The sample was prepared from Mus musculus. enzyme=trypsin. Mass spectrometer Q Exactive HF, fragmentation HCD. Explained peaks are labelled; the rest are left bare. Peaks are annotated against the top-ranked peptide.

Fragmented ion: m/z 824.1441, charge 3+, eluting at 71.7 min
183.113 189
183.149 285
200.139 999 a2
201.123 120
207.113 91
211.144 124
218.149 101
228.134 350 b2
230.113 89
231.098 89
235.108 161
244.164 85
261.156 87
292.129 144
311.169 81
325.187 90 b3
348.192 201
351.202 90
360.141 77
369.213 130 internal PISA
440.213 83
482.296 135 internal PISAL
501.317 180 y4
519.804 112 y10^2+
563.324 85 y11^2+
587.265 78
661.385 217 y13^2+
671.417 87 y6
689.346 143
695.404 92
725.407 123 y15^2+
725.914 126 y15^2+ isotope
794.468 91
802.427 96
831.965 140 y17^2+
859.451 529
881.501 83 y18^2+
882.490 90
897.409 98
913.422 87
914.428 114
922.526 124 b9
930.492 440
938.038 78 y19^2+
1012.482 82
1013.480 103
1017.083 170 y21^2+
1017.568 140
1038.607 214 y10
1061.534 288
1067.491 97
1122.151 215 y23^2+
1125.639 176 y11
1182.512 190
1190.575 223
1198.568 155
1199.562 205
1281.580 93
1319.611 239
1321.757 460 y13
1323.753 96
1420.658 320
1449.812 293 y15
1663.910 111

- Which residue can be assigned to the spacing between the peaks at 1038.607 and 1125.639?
  The distance between the peaks is 87.032, which fits the residue mass of serine (S), 87.032.

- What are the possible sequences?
  NLPISALVNVGAPVSPAQAGLPTRK
Match probability: 99%
Likely co-fragmented peptide: NLTEEMAGLDENIAK (2+), giving y2 218.15, b5 587.27, y6 689.35, y7 802.43, y8 859.45, y9 930.49, y10 1061.53, y11 1190.58, y12 1319.61, y13 1420.66